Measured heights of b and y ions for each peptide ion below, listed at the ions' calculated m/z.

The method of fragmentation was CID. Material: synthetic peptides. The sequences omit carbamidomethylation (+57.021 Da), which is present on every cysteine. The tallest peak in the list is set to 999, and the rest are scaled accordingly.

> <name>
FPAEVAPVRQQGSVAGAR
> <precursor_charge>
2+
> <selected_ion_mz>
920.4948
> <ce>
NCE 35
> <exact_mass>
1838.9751
- mz: 316.166; ab: 40; ann: b3
- mz: 374.215; ab: 40; ann: y4
- mz: 445.208; ab: 100; ann: b4
- mz: 473.283; ab: 20; ann: y5
- mz: 515.281; ab: 40; ann: y10++
- mz: 544.277; ab: 60; ann: b5
- mz: 548.301; ab: 40; ann: b10++
- mz: 560.315; ab: 20; ann: y6
- mz: 613.342; ab: 160; ann: y12++
- mz: 615.314; ab: 80; ann: b6
- mz: 617.337; ab: 100; ann: y7
- mz: 640.841; ab: 80; ann: b12++
- mz: 648.860; ab: 80; ann: y13++
- mz: 684.357; ab: 60; ann: b13++
- mz: 698.394; ab: 999; ann: y14++
- mz: 733.891; ab: 40; ann: b14++
- mz: 745.395; ab: 80; ann: y8
- mz: 762.916; ab: 160; ann: y15++
- mz: 769.410; ab: 20; ann: b15++
- mz: 797.920; ab: 20; ann: b16++
- mz: 798.434; ab: 180; ann: y16++
- mz: 811.435; ab: 60; ann: b8
- mz: 833.439; ab: 80; ann: b17++
- mz: 846.961; ab: 180; ann: y17++
- mz: 873.454; ab: 220; ann: y9
- mz: 967.536; ab: 80; ann: b9
- mz: 1095.595; ab: 20; ann: b10
- mz: 1128.623; ab: 20; ann: y11
- mz: 1223.653; ab: 80; ann: b11
- mz: 1225.676; ab: 40; ann: y12
- mz: 1280.675; ab: 180; ann: b12
- mz: 1367.707; ab: 40; ann: b13
- mz: 1466.775; ab: 60; ann: b14
- mz: 1537.812; ab: 20; ann: b15
- mz: 1595.861; ab: 40; ann: y16
- mz: 1665.871; ab: 200; ann: b17

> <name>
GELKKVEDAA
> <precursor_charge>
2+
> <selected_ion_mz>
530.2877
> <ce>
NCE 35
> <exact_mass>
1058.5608
- mz: 187.071; ab: 125; ann: b2
- mz: 392.732; ab: 187; ann: b7++
- mz: 428.250; ab: 62; ann: b4
- mz: 437.256; ab: 999; ann: y8++
- mz: 450.245; ab: 375; ann: b8++
- mz: 485.764; ab: 874; ann: b9++
- mz: 632.325; ab: 187; ann: y6
- mz: 655.414; ab: 125; ann: b6
- mz: 760.420; ab: 125; ann: y7
- mz: 784.456; ab: 250; ann: b7

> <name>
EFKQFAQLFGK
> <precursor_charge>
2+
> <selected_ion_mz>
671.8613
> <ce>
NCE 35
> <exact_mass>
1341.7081
- mz: 277.118; ab: 20; ann: b2
- mz: 296.676; ab: 10; ann: y5++
- mz: 332.195; ab: 60; ann: y6++
- mz: 405.213; ab: 50; ann: b3
- mz: 469.758; ab: 20; ann: y8++
- mz: 496.764; ab: 10; ann: b8++
- mz: 533.806; ab: 200; ann: y9++
- mz: 592.345; ab: 100; ann: y5
- mz: 598.809; ab: 30; ann: b10++
- mz: 607.340; ab: 180; ann: y10++
- mz: 663.382; ab: 999; ann: y6
- mz: 751.377; ab: 30; ann: b6
- mz: 938.509; ab: 220; ann: y8
- mz: 1066.604; ab: 60; ann: y9
- mz: 1196.610; ab: 20; ann: b10
- mz: 1213.673; ab: 20; ann: y10

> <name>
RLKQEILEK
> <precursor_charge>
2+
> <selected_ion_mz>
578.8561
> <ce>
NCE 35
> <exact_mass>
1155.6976
- mz: 270.192; ab: 75; ann: b2
- mz: 276.155; ab: 239; ann: y2
- mz: 328.198; ab: 15; ann: b5++
- mz: 384.740; ab: 119; ann: b6++
- mz: 389.239; ab: 283; ann: y3
- mz: 398.287; ab: 149; ann: b3
- mz: 441.282; ab: 134; ann: b7++
- mz: 500.806; ab: 30; ann: y8++
- mz: 502.324; ab: 343; ann: y4
- mz: 505.803; ab: 373; ann: b8++
- mz: 526.346; ab: 119; ann: b4
- mz: 631.366; ab: 60; ann: y5
- mz: 655.389; ab: 552; ann: b5
- mz: 759.425; ab: 45; ann: y6
- mz: 768.473; ab: 597; ann: b6
- mz: 881.557; ab: 999; ann: b7
- mz: 887.520; ab: 30; ann: y7
- mz: 1000.604; ab: 60; ann: y8
- mz: 1010.599; ab: 835; ann: b8

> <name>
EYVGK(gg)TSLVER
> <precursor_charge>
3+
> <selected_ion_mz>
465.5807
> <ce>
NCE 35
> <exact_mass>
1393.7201
- mz: 175.119; ab: 40; ann: y1
- mz: 202.119; ab: 40; ann: y3++
- mz: 258.661; ab: 90; ann: y4++
- mz: 293.113; ab: 20; ann: b2
- mz: 302.177; ab: 100; ann: y5++
- mz: 304.162; ab: 150; ann: y2
- mz: 346.174; ab: 70; ann: b5++
- mz: 352.701; ab: 200; ann: y6++
- mz: 392.182; ab: 30; ann: b3
- mz: 396.698; ab: 20; ann: b6++
- mz: 403.230; ab: 999; ann: y3
- mz: 440.214; ab: 90; ann: b7++
- mz: 449.203; ab: 40; ann: b4
- mz: 473.769; ab: 70; ann: y7++
- mz: 496.756; ab: 50; ann: b8++
- mz: 502.280; ab: 250; ann: y8++
- mz: 516.314; ab: 609; ann: y4
- mz: 546.290; ab: 20; ann: b9++
- mz: 551.814; ab: 200; ann: y9++
- mz: 603.346; ab: 150; ann: y5
- mz: 610.812; ab: 20; ann: b10++
- mz: 633.346; ab: 20; ann: y10++
- mz: 704.394; ab: 609; ann: y6

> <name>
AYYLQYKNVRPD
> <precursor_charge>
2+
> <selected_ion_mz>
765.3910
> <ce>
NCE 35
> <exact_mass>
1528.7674
- mz: 235.108; ab: 118; ann: b2
- mz: 387.199; ab: 39; ann: y3
- mz: 398.171; ab: 176; ann: b3
- mz: 486.267; ab: 78; ann: y4
- mz: 510.267; ab: 39; ann: y8++
- mz: 511.255; ab: 59; ann: b4
- mz: 566.809; ab: 176; ann: y9++
- mz: 600.310; ab: 196; ann: y5
- mz: 639.314; ab: 294; ann: b5
- mz: 648.341; ab: 979; ann: y10++
- mz: 650.346; ab: 176; ann: b10++
- mz: 698.872; ab: 20; ann: b11++
- mz: 728.405; ab: 98; ann: y6
- mz: 729.872; ab: 215; ann: y11++
- mz: 891.468; ab: 999; ann: y7
- mz: 1019.527; ab: 59; ann: y8
- mz: 1044.515; ab: 78; ann: b8
- mz: 1132.611; ab: 39; ann: y9
- mz: 1295.674; ab: 137; ann: y10

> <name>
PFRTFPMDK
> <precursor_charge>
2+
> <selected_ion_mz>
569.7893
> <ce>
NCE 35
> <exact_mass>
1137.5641
- mz: 245.128; ab: 83; ann: b2
- mz: 262.140; ab: 233; ann: y2
- mz: 325.176; ab: 33; ann: b5++
- mz: 373.703; ab: 133; ann: b6++
- mz: 393.180; ab: 50; ann: y3
- mz: 401.230; ab: 233; ann: b3
- mz: 439.223; ab: 67; ann: b7++
- mz: 447.729; ab: 50; ann: y7++
- mz: 490.233; ab: 633; ann: y4
- mz: 496.737; ab: 566; ann: b8++
- mz: 502.277; ab: 100; ann: b4
- mz: 521.263; ab: 183; ann: y8++
- mz: 637.301; ab: 67; ann: y5
- mz: 649.346; ab: 766; ann: b5
- mz: 738.349; ab: 100; ann: y6
- mz: 746.398; ab: 67; ann: b6
- mz: 877.439; ab: 733; ann: b7
- mz: 894.450; ab: 117; ann: y7
- mz: 992.466; ab: 999; ann: b8
- mz: 1041.519; ab: 50; ann: y8

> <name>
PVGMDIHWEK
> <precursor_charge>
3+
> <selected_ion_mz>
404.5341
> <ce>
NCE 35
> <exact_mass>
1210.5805
- mz: 147.113; ab: 20; ann: y1
- mz: 197.128; ab: 80; ann: b2
- mz: 276.155; ab: 10; ann: y2
- mz: 300.150; ab: 90; ann: y4++
- mz: 356.692; ab: 999; ann: y5++
- mz: 375.684; ab: 40; ann: b7++
- mz: 385.190; ab: 20; ann: b4
- mz: 414.206; ab: 10; ann: y6++
- mz: 462.235; ab: 110; ann: y3
- mz: 468.723; ab: 10; ann: b8++
- mz: 479.726; ab: 10; ann: y7++
- mz: 500.217; ab: 400; ann: b5
- mz: 508.237; ab: 460; ann: y8++
- mz: 533.245; ab: 80; ann: b9++
- mz: 557.771; ab: 220; ann: y9++
- mz: 599.294; ab: 60; ann: y4
- mz: 613.301; ab: 20; ann: b6
- mz: 712.378; ab: 10; ann: y5
- mz: 827.405; ab: 20; ann: y6